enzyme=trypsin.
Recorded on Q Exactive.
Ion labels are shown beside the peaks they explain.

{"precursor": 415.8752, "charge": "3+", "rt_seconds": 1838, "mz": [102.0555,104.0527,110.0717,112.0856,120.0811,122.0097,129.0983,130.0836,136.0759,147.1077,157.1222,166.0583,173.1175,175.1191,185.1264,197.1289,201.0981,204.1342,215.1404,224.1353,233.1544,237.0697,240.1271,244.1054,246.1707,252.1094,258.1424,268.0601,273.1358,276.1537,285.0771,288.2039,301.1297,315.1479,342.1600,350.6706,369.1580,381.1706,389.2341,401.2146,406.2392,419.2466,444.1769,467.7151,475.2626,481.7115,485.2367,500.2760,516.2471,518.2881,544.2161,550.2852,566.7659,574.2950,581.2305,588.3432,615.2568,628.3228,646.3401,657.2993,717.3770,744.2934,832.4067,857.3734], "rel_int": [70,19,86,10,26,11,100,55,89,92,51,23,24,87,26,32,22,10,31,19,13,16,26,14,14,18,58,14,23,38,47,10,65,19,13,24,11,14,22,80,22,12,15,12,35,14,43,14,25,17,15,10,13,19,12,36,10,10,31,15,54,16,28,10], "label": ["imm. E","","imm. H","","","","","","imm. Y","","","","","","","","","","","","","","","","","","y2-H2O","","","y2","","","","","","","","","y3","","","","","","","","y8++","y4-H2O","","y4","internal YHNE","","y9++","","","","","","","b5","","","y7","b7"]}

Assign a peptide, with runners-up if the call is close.
1. LYHNEAEIEK, probability 99%

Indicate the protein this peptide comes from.
Structural maintenance of chromosomes protein (SMC1, Q8AWB7), residues 228 to 237.

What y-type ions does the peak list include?
y2, y3, y4, y7, y8 and y9.